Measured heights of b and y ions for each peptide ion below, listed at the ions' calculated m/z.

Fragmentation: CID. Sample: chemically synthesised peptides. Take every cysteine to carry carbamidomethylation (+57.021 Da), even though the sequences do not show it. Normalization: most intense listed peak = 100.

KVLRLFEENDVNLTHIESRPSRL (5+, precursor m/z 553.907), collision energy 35
711.894:100 (y12++)
598.331:82 (y10++)
358.214:72 (y6++)
508.300:41 (b8++)
684.369:40 (b17+++)
622.835:39 (b10++)
654.873:38 (y11++)
729.391:29 (b12++)
713.380:26 (b18+++)
479.277:24 (y8++)
672.370:21 (b11++)
474.932:19 (y12+++)
547.807:19 (y9++)
765.413:16 (b19+++)
365.540:15 (y9+++)
627.326:10 (y16+++)
422.735:10 (y7++)
399.223:10 (y10+++)
524.291:9 (b13+++)
761.428:9 (y13++)
436.918:9 (y11+++)
785.933:9 (b13++)
584.311:8 (y15+++)
670.340:7 (y17+++)
472.288:7 (y4)
715.421:6 (y6)
565.322:6 (b9++)
818.942:6 (y14++)
603.660:5 (b15+++)
546.297:4 (y14+++)
641.355:4 (b16+++)
497.356:4 (b4)
757.508:4 (b6)
836.457:4 (b14++)
875.963:3 (y15++)
719.363:3 (y18+++)
443.779:2 (b7++)
486.596:2 (b12+++)
628.389:2 (y5)
415.559:2 (b10+++)
341.255:2 (b3)
379.258:2 (b6++)
809.091:1 (y20+++)
886.551:1 (b7)
228.171:1 (b2)
375.235:1 (y3)
940.485:1 (y16++)
844.464:1 (y7)
239.145:1 (y6+++)
610.440:1 (b5)
253.174:1 (b6+++)
797.764:1 (b20+++)
1015.594:1 (b8)
339.203:1 (b8+++)
249.182:1 (b4++)
282.159:1 (y7+++)
957.548:1 (y8)
210.134:1 (y5+++)
288.203:1 (y2)
305.724:1 (b5++)
1129.636:1 (b9)
1343.732:1 (b11)
171.131:1 (b3++)
296.188:1 (b7+++)
1147.616:1 (b19++)
1244.663:1 (b10)
204.151:1 (b5+++)
1078.540:1 (y18++)
1671.906:1 (b14)
1308.738:1 (y11)
1195.654:1 (y10)
1026.050:1 (b17++)
1069.566:1 (b18++)
1570.859:1 (b13)
1094.607:1 (y9)
188.121:1 (y3++)

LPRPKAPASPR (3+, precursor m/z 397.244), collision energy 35
264.150:100 (y5++)
663.430:35 (b6)
527.294:32 (y5)
592.393:27 (b5)
332.219:27 (b6++)
538.820:26 (y10++)
299.669:24 (y6++)
430.241:20 (y4)
359.204:18 (y3)
296.700:8 (b5++)
598.331:5 (y6)
380.745:4 (b7++)
490.293:3 (y9++)
416.264:3 (b8++)
367.245:3 (b3)
272.172:2 (y2)
363.716:2 (y7++)
412.243:2 (y8++)
459.780:1 (b9++)
175.119:1 (y1)
508.306:1 (b10++)
211.144:1 (b2)
215.624:1 (y4++)
464.298:1 (b4)
184.126:1 (b3++)
831.520:1 (b8)
180.106:1 (y3++)
823.478:1 (y8)

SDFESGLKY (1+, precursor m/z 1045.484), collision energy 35
843.425:100 (y7)
736.315:55 (b7)
567.314:30 (y5)
864.410:28 (b8)
623.231:19 (b6)
480.282:10 (y4)
479.177:6 (b4)
310.176:6 (y2)
696.356:5 (y6)
350.135:5 (b3)
566.209:4 (b5)
423.260:4 (y3)
958.452:2 (y8)

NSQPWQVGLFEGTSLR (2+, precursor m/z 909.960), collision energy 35
979.521:100 (y9)
1489.780:77 (y13)
809.415:52 (y7)
809.423:52 (y14++)
1078.589:37 (y10)
745.394:36 (y13++)
840.400:33 (b7)
1206.648:18 (y11)
662.347:18 (y6)
533.304:14 (y5)
741.331:8 (b6)
1010.505:8 (b9)
922.499:8 (y8)
330.141:8 (b3)
1157.574:6 (b10)
1286.616:6 (b11)
852.939:5 (y15++)
1392.727:4 (y12)
375.235:4 (y3)
613.273:4 (b5)
1444.686:3 (b13)
476.283:2 (y4)
897.421:2 (b8)
696.867:2 (y12++)
1644.802:1 (b15)
1343.638:1 (b12)
288.203:1 (y2)
427.194:1 (b4)
603.828:1 (y11++)
1531.718:1 (b14)
1617.838:1 (y14)
490.264:1 (y9++)

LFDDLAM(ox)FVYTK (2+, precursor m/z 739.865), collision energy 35
875.433:100 (y7)
1218.571:91 (y10)
411.224:83 (y3)
1068.507:70 (b9)
804.396:51 (y6)
657.361:38 (y5)
604.298:31 (b5)
1103.544:26 (y9)
510.292:25 (y4)
988.517:22 (y8)
1231.570:21 (b10)
675.335:21 (b6)
683.323:19 (y11++)
491.214:17 (b4)
969.439:16 (b8)
822.370:16 (b7)
261.160:12 (b2)
248.160:12 (y2)
376.187:12 (b3)
1332.618:10 (b11)
609.789:8 (y10++)
1365.640:3 (y11)
494.762:1 (y8++)
402.702:1 (y6++)
552.276:1 (y9++)
438.220:1 (y7++)

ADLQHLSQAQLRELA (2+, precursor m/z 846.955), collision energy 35
802.431:100 (b14++)
745.889:99 (b13++)
1015.553:83 (y9)
753.923:58 (y13++)
678.357:41 (b6)
1128.637:39 (y10)
681.368:31 (b12++)
633.352:30 (y11++)
800.462:26 (y7)
1265.696:25 (y11)
729.425:21 (y6)
811.436:19 (y14++)
488.283:17 (y4)
1205.627:17 (b11)
601.367:16 (y5)
565.273:15 (b5)
964.485:14 (b9)
928.521:14 (y8)
1092.543:14 (b10)
765.389:11 (b7)
893.448:9 (b8)
697.381:4 (y12++)
300.155:2 (b3)
1393.755:1 (y12)
428.214:1 (b4)
1361.728:1 (b12)
603.317:1 (b11++)
1490.771:1 (b13)
447.227:1 (b8++)
332.182:1 (y3)
383.198:1 (b7++)
508.280:1 (y9++)
1506.839:1 (y13)

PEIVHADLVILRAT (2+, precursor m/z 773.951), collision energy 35
714.422:100 (b13++)
1108.647:98 (y10)
971.588:74 (y9)
678.904:71 (b12++)
900.551:44 (y8)
576.314:31 (b5)
573.372:30 (y5)
785.524:30 (y7)
647.351:26 (b6)
660.904:26 (y12++)
974.531:25 (b9)
1207.716:24 (y11)
762.378:22 (b7)
340.187:21 (b3)
672.440:21 (y6)
554.827:21 (y10++)
1200.699:16 (b11)
1087.615:16 (b10)
439.255:16 (b4)
347.204:15 (y3)
460.288:13 (y4)
875.462:12 (b8)
604.362:12 (y11++)
227.103:10 (b2)
725.425:9 (y13++)
1320.800:6 (y12)
393.266:3 (y7++)
544.311:2 (b10++)
438.235:2 (b8++)
1356.800:2 (b12)
1427.837:1 (b13)
486.298:1 (y9++)
1449.842:1 (y13)

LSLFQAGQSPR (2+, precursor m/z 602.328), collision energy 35
615.321:100 (y6)
544.284:97 (y5)
743.379:83 (y7)
890.448:56 (y8)
359.204:54 (y3)
502.270:45 (y9++)
845.452:30 (b8)
660.372:25 (b6)
272.172:25 (y2)
545.786:24 (y10++)
589.334:19 (b5)
932.484:19 (b9)
445.728:16 (y8++)
487.262:15 (y4)
461.276:14 (b4)
1003.532:9 (y9)
314.207:7 (b3)
717.393:7 (b7)
372.193:6 (y7++)
201.123:3 (b2)
1090.564:2 (y10)
175.119:2 (y1)
1029.536:1 (b10)
308.164:1 (y6++)

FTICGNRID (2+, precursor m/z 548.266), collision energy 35
734.325:100 (y6)
424.208:78 (y7++)
574.294:63 (y5)
481.747:56 (b8++)
847.409:55 (y7)
425.205:31 (b7++)
849.404:27 (b7)
249.123:18 (b2)
403.230:12 (y3)
522.238:12 (b4)
517.273:9 (y4)
474.732:8 (y8++)
247.129:8 (y2)
367.666:6 (y6++)
948.457:5 (y8)
362.207:3 (b3)
693.302:2 (b6)
962.488:2 (b8)
579.260:1 (b5)
287.651:1 (y5++)
259.140:1 (y4++)

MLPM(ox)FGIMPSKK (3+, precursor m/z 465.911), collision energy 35
576.301:100 (y10++)
245.132:10 (b2)
459.293:8 (y4)
632.843:7 (y11++)
454.257:3 (y8++)
806.394:1 (b7)
527.775:1 (y9++)
590.333:1 (y5)
625.311:1 (b11++)
693.310:1 (b6)
230.150:1 (y4++)
295.670:1 (y5++)
380.723:1 (y7++)
703.417:1 (y6)
352.212:1 (y6++)
489.220:1 (b4)
760.439:1 (y7)
907.507:1 (y8)
147.113:1 (y1)
362.240:1 (y3)
937.434:1 (b8)
342.185:1 (b3)
275.208:1 (y2)
1121.519:1 (b10)
1054.542:1 (y9)

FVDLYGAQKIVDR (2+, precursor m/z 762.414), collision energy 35
886.510:100 (y8)
1049.574:63 (y9)
639.346:60 (y11++)
581.833:54 (y10++)
362.171:30 (b3)
630.393:19 (y5)
1349.710:18 (b12)
502.298:17 (y4)
1277.685:16 (y11)
829.489:16 (y7)
525.291:12 (y9++)
1135.615:11 (b10)
389.214:11 (y3)
688.880:10 (y12++)
475.255:7 (b4)
1162.658:6 (y10)
1234.683:5 (b11)
638.318:5 (b5)
894.436:4 (b8)
247.144:4 (b2)
290.146:4 (y2)
443.759:3 (y8++)
1022.531:2 (b9)
695.340:2 (b6)
766.377:1 (b7)
415.248:1 (y7++)
568.311:1 (b10++)
675.359:1 (b12++)
1376.753:1 (y12)
758.452:1 (y6)